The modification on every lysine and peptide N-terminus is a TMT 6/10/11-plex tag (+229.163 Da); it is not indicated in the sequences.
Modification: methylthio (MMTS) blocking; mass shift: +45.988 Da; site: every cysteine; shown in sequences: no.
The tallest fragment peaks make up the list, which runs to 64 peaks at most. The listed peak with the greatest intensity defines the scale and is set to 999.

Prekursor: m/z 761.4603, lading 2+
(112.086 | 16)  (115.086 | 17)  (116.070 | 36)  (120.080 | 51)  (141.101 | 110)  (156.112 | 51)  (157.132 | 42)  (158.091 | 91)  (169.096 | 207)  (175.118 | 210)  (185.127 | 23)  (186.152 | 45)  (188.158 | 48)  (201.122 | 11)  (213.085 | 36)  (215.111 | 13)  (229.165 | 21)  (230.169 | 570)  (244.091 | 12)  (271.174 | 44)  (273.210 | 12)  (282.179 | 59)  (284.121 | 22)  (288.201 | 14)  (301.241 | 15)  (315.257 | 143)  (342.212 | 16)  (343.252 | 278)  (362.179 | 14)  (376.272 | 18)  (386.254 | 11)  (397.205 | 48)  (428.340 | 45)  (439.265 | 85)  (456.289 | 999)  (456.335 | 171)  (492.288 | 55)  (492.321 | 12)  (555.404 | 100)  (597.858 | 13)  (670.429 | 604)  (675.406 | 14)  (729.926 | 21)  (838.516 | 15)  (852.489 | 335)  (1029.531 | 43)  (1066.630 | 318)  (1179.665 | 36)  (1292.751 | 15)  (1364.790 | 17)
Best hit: LIVDPALDPALR
P(correct): 0.99
Mods: only the fixed ones
Molecular formula: C67[13C]4H121N16[15N]O19
Mass error: -4.5 ppm
Share of listed intensity explained: 89%
Bonds covered: 8 of 11
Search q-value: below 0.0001
Observed mass: 1520.906 Da
Fragment matches: [(175.118, "y1"), (288.201, "y2"), (456.289, "y4"), (852.489, "y8"), (1179.665, "y11"), (343.252, "b1"), (456.335, "b2"), (555.404, "b3"), (670.429, "b4"), (838.516, "b6"), (1066.630, "b8"), (158.091, "y1-NH3"), (271.174, "y2-NH3"), (342.212, "y3-NH3"), (439.265, "y4-NH3"), (315.257, "a1"), (428.340, "a2"), (141.101, "internal-PA-CO"), (157.132, "internal-AL-CO"), (169.096, "internal-PA"), (185.127, "internal-AL"), (213.085, "internal-DP"), (282.179, "internal-PAL"), (284.121, "internal-DPA"), (397.205, "internal-DPAL"), (112.086, "immonium R-NH3"), (230.169, "intact tag")]

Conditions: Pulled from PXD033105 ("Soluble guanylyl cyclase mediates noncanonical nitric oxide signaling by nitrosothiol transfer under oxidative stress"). The study's record names Mus musculus and Rattus norvegicus. Proteolysis: trypsin. Data were collected on Q Exactive HF.